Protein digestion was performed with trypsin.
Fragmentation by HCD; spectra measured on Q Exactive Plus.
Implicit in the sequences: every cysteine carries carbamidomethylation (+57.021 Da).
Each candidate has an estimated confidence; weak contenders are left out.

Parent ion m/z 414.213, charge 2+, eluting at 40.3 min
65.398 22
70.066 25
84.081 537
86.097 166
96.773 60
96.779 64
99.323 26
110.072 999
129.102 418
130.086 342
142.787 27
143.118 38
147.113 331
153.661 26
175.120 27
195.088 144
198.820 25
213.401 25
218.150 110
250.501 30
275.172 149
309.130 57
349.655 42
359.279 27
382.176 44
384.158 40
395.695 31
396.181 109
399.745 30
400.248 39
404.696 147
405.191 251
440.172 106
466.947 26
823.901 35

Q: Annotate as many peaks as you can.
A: [(147.11, "y1+"), (218.15, "y2+"), (275.17, "y3+"), (195.09, "b2+"), (309.13, "b3+"), (440.17, "b4+"), (129.10, "y1-H2O+"), (130.09, "y1-NH3+"), (84.08, "imm K-NH3"), (86.10, "imm L/I"), (110.07, "imm H")]

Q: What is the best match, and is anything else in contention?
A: HGNMLGAK - confident, 99%

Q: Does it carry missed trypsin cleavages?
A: It has none.

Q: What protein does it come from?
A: Alanine--tRNA ligase (alaS, Q8X3W8, Escherichia coli), residues 320 to 327.

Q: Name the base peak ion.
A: The ion observed at m/z 110.072 is imm H. It represents the immonium ion of histidine.